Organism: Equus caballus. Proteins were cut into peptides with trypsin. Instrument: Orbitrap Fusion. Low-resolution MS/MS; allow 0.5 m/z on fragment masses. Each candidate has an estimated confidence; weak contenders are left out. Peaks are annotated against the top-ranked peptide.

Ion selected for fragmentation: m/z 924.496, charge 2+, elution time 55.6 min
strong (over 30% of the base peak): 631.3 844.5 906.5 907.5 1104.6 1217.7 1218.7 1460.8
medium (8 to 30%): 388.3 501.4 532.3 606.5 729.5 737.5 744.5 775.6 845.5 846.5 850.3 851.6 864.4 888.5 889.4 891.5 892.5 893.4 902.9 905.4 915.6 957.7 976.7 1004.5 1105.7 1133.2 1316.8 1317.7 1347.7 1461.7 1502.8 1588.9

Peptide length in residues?
16 amino acid residues.

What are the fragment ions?
388.3 -> y3; 501.4 -> y4; 532.3 -> b5; 631.3 -> b6; 729.5 -> y6; 744.5 -> b7; 844.5 -> y7; 845.5 -> y7+i; 891.5 -> b8; 915.6 -> precursor-H2O²⁺; 957.7 -> y8; 1004.5 -> b9; 1104.6 -> y9; 1105.7 -> y9+i; 1217.7 -> y10; 1218.7 -> y10+i; 1316.8 -> y11; 1317.7 -> y11+i; 1347.7 -> b12; 1460.8 -> b13; 1461.7 -> b13+i; 1502.8 -> y13; 1588.9 -> b14

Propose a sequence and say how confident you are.
M[Oxidation]VVDAVIM[Oxidation]LDDLLQLK, very high, 99%

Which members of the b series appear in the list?
b5, b6, b7, b8, b9, b12, b13 and b14.

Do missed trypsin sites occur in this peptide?
It has none.

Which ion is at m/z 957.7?
m/z 957.7 represents y8, namely the last 8 residues (LDDLLQLK), charge 1+.